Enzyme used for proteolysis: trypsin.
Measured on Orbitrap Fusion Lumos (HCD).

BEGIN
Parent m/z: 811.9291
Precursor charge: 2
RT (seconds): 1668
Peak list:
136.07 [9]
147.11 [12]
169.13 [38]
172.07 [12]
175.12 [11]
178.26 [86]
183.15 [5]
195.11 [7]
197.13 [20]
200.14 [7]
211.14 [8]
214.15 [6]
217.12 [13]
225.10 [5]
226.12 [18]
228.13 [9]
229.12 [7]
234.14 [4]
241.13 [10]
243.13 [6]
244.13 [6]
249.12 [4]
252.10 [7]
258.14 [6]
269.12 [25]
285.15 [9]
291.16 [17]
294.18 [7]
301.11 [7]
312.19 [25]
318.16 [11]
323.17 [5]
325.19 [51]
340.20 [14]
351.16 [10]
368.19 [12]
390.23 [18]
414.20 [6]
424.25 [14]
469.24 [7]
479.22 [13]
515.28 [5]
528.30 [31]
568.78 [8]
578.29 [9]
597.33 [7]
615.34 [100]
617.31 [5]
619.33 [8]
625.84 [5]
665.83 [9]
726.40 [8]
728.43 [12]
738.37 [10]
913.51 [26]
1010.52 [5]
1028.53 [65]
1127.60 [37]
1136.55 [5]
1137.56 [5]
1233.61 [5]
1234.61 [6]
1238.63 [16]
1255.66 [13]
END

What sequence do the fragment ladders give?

Neutral precursor mass: 1621.844 Da, from m/z 811.9291 at charge 2+.

Start at 19.018 (water plus a proton) and follow the y series from the C-terminus:
y1 147.11: +128.09 = K
y2 234.14: +87.03 = S
y3 291.16: +57.02 = G
y4 390.23: +99.07 = V
y6 615.34: +225.11 = a gap consistent with P + Q
y7 728.43: +113.09 = L/I
y9 913.51: +185.08 = a gap consistent with A + N, or G + Q
y10 1028.53: +115.02 = possibly D
y11 1127.60: +99.07 = V
y12 1255.66: +128.06 = Q
Step from the last y ion to MH+: 367.19 = a stretch that the mass alone does not identify

b ladder as read from the N-terminus, with a proton (1.007) as the base:
b2 172.07: +171.06 = a gap consistent with G + N
b3 269.12: +97.05 = P
b4 368.19: +99.07 = V
b 1233.61: +865.42 = a stretch that the mass alone does not identify

So far the sequence reads <gap 171.06>PVQV<gap 115.02><gap 185.08>L<gap 225.11>VGSK, with masses in place of the unread parts. Each L may be isoleucine.

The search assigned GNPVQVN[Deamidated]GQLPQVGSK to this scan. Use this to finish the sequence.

The gap of 171.06 is GN, calculated 171.064.
The gap of 115.02 is N[Deamidated], calculated 115.027.
The gap of 185.08 is GQ, calculated 185.080.
The gap of 225.11 is PQ, calculated 225.111.
Total: 1621.842 Da calculated, 1621.844 Da from the precursor.

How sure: 99%
Identified fragments: 147.11 (y1), 169.13 (internal PV-CO), 172.07 (b2), 183.15 (internal LP-CO), 197.13 (internal PV), 200.14 (internal VQ-CO), 211.14 (internal LP), 217.12 (y2-NH3), 226.12 (internal PQ), 228.13 (internal VQ), 234.14 (y2), 241.13 (a3), 244.13 (internal VGS), 252.10 (b3-NH3), 269.12 (b3), 285.15 (internal QVG), 291.16 (y3), 301.11 (internal N[Deamidated]GQ), 325.19 (internal PVQ), 340.20 (a4), 351.16 (b4-NH3), 368.19 (b4), 390.23 (y4), 414.20 (internal N[Deamidated]GQL), 424.25 (internal PVQV), 469.24 (internal PQVGS), 479.22 (b5-NH3), 578.29 (b6-NH3), 597.33 (y6-H2O), 615.34 (y6), 619.33 (y12-H2O++), 726.40 (y14++), 728.43 (y7), 913.51 (y9), 1010.52 (y10-H2O), 1028.53 (y10), 1127.60 (y11), 1233.61 (b12), 1234.61 (b12 M+1), 1238.63 (y12-NH3), 1255.66 (y12)